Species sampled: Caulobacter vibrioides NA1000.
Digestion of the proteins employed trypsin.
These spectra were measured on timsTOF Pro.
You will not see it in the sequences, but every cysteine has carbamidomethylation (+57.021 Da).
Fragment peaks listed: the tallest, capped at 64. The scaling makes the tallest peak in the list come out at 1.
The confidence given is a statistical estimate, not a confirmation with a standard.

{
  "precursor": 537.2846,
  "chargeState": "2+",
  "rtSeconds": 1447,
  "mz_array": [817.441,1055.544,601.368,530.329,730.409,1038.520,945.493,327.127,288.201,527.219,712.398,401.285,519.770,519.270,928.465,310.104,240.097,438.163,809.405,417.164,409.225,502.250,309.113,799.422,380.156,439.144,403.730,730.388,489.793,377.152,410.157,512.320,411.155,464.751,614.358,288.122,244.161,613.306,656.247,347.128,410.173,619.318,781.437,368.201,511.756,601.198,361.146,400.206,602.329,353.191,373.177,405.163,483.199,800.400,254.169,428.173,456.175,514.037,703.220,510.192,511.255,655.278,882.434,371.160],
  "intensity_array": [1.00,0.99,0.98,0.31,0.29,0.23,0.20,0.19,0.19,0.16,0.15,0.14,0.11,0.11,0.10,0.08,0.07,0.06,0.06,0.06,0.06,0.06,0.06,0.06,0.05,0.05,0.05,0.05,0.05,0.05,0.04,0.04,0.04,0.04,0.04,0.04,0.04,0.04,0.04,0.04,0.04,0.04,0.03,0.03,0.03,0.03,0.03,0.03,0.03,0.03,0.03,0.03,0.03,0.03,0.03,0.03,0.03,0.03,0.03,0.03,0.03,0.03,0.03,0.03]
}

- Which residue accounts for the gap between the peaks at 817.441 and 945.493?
  Gap: 128.052 | Match: glutamine (Q) | Residue mass: 128.059

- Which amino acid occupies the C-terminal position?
  It is arginine (R).

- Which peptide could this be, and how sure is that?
  QQSEAELLR [99%]

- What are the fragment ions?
  - 817.441: y7+
- 601.368: y5+
- 530.329: y4+
- 730.409: y6+
- 945.493: y8+
- 327.127: b3-NH3+
- 288.201: y2+
- 712.398: y6-H2O+
- 401.285: y3+
- 928.465: y8-NH3+
- 240.097: b2-NH3+
- 417.164: SEAE internal
- 409.225: y7++
- 799.422: y7-H2O+
- 512.320: y4-H2O+
- 656.247: b6-NH3+
- 456.175: b4-NH3+

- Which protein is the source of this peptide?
  TetR-family transcriptional regulator (CCNA_02578, A0A0H3C9G1), residues 18 to 26.

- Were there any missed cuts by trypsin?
  None.

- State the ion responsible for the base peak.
  m/z 817.441 is identified as y7+, representing the last 7 residues (SEAELLR), charge 1+.